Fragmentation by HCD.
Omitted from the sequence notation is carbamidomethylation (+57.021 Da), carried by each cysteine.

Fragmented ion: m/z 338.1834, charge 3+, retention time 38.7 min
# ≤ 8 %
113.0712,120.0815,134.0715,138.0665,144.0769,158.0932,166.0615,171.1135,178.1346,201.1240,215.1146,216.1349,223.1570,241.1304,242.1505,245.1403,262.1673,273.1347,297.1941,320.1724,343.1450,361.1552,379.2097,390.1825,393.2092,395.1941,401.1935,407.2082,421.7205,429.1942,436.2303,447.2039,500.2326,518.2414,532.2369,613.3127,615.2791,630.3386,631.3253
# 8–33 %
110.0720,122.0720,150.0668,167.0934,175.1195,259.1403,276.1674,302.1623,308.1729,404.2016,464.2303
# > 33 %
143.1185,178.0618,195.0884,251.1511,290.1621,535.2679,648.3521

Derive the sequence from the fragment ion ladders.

The precursor, m/z 338.1834 with charge state 3+, has neutral mass 1011.528 Da.

Start at 19.018 (water plus a proton) and follow the y series from the C-terminus:
y1 175.1195: +156.1017 = R
y2 276.1674: +101.0479 = T
y3 407.2082: +131.0408 = M
y4 464.2303: +57.0221 = G
y5 535.2679: +71.0376 = A
y6 648.3521: +113.0842 = L/I
Difference between MH+ and the last y ion: 364.18 = an unresolved gap

Putting the steps together: <364.18>LAGMTR. This is not a full sequence. Each L may be isoleucine.

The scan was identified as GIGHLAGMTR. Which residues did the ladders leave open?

GIGH accounts for the 364.18 gap (calc. 364.186).
Total: 1011.528 Da calculated, 1011.528 Da from the precursor.

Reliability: almost certain, 99%
Interpreted peaks: 110.0720 (imm. H) | 143.1185 (a2) | 158.0932 (y1-NH3) | 167.0934 (int GH-CO) | 171.1135 (b2) | 175.1195 (y1) | 195.0884 (int GH) | 223.1570 (int HL-CO) | 242.1505 (int LAG) | 251.1511 (int HL) | 259.1403 (y2-NH3) | 276.1674 (y2) | 308.1729 (int IGH) | 361.1552 (int AGMT) | 379.2097 (int GHLA) | 390.1825 (y3-NH3) | 393.2092 (y7²⁺) | 407.2082 (y3) | 421.7205 (y8²⁺) | 447.2039 (y4-NH3) | 464.2303 (y4) | 518.2414 (y5-NH3) | 535.2679 (y5) | 630.3386 (y6-H2O) | 631.3253 (y6-NH3) | 648.3521 (y6)